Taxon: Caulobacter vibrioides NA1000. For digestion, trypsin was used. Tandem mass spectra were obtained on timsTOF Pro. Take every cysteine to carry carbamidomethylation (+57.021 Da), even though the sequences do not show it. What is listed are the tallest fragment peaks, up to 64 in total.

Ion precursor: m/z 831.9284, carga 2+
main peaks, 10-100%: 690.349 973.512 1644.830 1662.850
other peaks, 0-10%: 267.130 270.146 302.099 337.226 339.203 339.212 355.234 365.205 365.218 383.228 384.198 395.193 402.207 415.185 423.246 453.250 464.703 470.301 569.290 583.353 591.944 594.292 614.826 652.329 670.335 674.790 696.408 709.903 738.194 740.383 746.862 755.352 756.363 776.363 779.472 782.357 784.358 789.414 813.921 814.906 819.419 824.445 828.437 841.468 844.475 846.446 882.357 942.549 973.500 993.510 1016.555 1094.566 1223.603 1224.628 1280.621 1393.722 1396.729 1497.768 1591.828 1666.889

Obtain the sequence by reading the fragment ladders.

Precursor record: m/z 831.9284 | charge 2+ | neutral mass 1661.842 Da.

y series, read from the C-terminus, starting from water plus a proton (19.018):
y2 267.130: +248.112 = maybe F + T; order not shown
y3 395.193: +128.063 = Q
y? 690.349: +295.156 = a gap of unknown composition
y? 846.446: +156.097 = R
y? 993.510: +147.064 = F
y? 1094.566: +101.056 = T
y? 1223.603: +129.037 = E
y? 1280.621: +57.018 = G
y? 1393.722: +113.101 = L/I
y? 1591.828: +198.106 = maybe P + T; order not shown
From the last y ion to the whole peptide (MH+): 71.02 = A

b-ion ladder, read starting at the N-terminus, from a single proton (1.007):
b? 270.146: +269.139 = a gap of unknown composition
b? 383.228: +113.082 = L/I
b? 569.290: +186.062 = maybe W, or A + D, or E + G; order not shown
b? 670.335: +101.045 = T
b? 973.512: +303.177 = maybe F + R; order not shown
b? 1396.729: +423.217 = a gap of unknown composition
b? 1497.768: +101.039 = T
End of the b ladder to MH+ - H2O: 147.07 = F

Putting the steps together: A[gap 198.106]LGETFR[gap 295.156]QTF. This is not a full sequence. I and L are not distinguished.

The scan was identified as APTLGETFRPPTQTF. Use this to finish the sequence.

198.106 Da is PT, whose residues add up to 198.100.
295.156 Da is PPT, whose residues add up to 295.153.
The whole peptide comes to 1661.841 Da, against 1661.842 measured.

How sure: firm, 99%
What each peak is: 1662.850 = p, 690.349 = y6, 973.512 = b9, 1591.828 = y14, 355.234 = a4, 1497.768 = b14, 993.510 = y8, 1094.566 = y9, 1280.621 = y11, 1396.729 = b13, 569.290 = b6, 846.446 = y7, 383.228 = b4, 670.335 = b7, 270.146 = b3, 652.329 = b7-H2O, 740.383 = b14-H2O++, 1223.603 = y10, 365.218 = b4-H2O, 828.437 = y7-H2O, 267.130 = y2, 1393.722 = y12, 395.193 = y3